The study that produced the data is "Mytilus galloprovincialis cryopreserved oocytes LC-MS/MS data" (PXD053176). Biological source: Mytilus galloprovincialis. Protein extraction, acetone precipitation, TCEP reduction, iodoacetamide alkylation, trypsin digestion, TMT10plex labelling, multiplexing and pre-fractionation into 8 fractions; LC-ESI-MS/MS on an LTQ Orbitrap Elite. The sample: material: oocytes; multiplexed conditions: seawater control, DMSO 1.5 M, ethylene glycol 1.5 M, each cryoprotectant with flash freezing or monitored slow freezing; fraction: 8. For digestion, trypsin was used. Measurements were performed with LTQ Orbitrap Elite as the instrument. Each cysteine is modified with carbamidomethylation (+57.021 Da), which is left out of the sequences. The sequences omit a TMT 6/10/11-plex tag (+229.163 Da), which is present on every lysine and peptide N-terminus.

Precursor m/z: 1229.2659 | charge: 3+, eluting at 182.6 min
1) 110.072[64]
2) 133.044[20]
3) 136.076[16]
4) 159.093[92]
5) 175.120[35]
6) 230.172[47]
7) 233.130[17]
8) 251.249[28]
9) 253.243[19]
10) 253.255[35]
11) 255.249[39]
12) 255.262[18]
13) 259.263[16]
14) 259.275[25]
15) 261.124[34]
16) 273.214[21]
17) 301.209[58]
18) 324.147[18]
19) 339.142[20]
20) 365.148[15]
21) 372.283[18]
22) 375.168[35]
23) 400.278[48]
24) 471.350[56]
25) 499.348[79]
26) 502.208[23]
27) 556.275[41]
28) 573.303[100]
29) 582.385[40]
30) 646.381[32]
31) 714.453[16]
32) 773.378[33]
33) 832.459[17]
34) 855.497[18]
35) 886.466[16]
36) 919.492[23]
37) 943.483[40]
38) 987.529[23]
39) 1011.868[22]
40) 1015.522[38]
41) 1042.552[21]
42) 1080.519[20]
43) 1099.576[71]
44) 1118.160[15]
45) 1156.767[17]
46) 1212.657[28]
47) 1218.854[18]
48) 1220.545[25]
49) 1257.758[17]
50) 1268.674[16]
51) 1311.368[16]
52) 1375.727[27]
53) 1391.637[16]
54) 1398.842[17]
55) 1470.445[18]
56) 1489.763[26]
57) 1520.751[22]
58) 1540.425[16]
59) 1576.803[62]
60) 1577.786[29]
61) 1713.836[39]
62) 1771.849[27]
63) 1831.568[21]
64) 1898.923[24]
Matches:
- AVVM(ox)WSCPYNFWWHSNYLGVGLAEPATER (high, 99%)
Modifications: oxidation on M4
Chemical formula: C168[13C]4H242N41[15N]O45S2
Error: +7.4 ppm
Matched intensity: 72%
Backbone bonds with an ion: 18 of 28
Neutral mass: 3684.776 Da
Stretches of unproven order: C7-W13, A23-E24, P25-E28
Peak labels: 175.120 (y1) | 573.303 (y5) | 773.378 (y7) | 886.466 (y8) | 943.483 (y9) | 1042.552 (y10) | 1099.576 (y11) | 1212.657 (y12) | 1375.727 (y13) | 1489.763 (y14) | 1576.803 (y15) | 1713.836 (y16) | 301.209 (b1) | 400.278 (b2) | 499.348 (b3) | 646.381 (b4) | 832.459 (b5) | 919.492 (b6) | 556.275 (y5-NH3) | 582.385 (b4-CH4SO) | 855.497 (b6-CH4SO) | 1015.522 (b7-CH4SO) | 1391.637 (b21-H2O²⁺) | 273.214 (a1) | 372.283 (a2) | 471.350 (a3) | 233.130 (internal-PY-CO) | 261.124 (internal-PY) | 324.147 (internal-WH) | 339.142 (internal-HSN) | 365.148 (internal-SNY) | 375.168 (internal-PYN) | 502.208 (internal-HSNY) | 110.072 (immonium H) | 133.044 (immonium C(cam)) | 136.076 (immonium Y) | 159.093 (immonium W) | 230.172 (cleaved tag)